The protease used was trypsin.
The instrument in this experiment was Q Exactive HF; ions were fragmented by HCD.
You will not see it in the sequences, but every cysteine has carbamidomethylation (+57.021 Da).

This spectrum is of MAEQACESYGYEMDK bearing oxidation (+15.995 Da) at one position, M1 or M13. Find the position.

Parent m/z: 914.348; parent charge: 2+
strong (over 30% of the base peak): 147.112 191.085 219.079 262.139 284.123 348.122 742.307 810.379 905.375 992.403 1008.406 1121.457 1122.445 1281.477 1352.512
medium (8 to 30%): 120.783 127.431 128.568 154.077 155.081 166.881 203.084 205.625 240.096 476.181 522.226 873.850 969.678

Checked against b2 at 219.079, y10 at 1281.477 and y11 at 1352.512: M1 fits, no fit for M13. Answer: M1 (M(+15.99)AEQACESYGYEMDK).

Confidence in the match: 99%
Labelled peaks: 219.08 [b2]; 1352.51 [y11]; 1281.48 [y10]; 348.12 [b3]; 191.09 [a2]; 992.40 [y8]; 742.31 [y6]; 1121.46 [y9]; 905.38 [y7]; 262.14 [y2]; 147.11 [y1]; 284.12 [b3-CH4SO]; 522.23 [y4]; 476.18 [b4]; 155.08 [b2-CH4SO]